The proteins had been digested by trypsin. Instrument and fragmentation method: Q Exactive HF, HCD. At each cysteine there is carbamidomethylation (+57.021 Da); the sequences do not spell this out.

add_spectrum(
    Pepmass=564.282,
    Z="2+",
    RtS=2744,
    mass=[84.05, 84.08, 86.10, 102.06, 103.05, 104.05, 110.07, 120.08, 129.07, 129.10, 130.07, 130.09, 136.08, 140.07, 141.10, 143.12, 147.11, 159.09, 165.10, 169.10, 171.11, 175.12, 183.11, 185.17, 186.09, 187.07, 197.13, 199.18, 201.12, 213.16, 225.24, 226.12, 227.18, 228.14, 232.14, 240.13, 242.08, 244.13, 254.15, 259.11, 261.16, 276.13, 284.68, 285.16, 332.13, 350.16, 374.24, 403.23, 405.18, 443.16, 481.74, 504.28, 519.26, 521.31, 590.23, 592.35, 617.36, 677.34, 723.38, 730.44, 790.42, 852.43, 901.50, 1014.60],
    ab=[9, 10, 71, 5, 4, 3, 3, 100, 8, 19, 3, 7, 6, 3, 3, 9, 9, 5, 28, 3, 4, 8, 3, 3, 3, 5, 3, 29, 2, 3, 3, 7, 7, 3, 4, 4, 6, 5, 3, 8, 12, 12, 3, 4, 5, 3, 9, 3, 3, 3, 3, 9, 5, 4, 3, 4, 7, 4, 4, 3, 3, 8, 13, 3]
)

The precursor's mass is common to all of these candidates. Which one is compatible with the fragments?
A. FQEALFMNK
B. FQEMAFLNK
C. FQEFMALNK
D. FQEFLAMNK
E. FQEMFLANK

Result: B, FQEMAFLNK.

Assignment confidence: 99%
Assignments: 84.05: immonium E-H2O; 84.08: immonium K-NH3; 86.10: immonium L/I; 102.06: immonium E; 104.05: immonium M; 120.08: immonium F; 129.10: y1-H2O+; 130.09: y1-NH3+; 147.11: y1+; 228.14: internal LN; 244.13: y2-NH3+; 259.11: b2-NH3+; 261.16: y2+; 276.13: b2+; 332.13: internal EMA; 374.24: y3+; 405.18: b3+; 481.74: y8-H2O++; 504.28: y4-NH3+; 521.31: y4+; 590.23: b5-NH3+; 592.35: y5+; 723.38: y6+; 852.43: y7+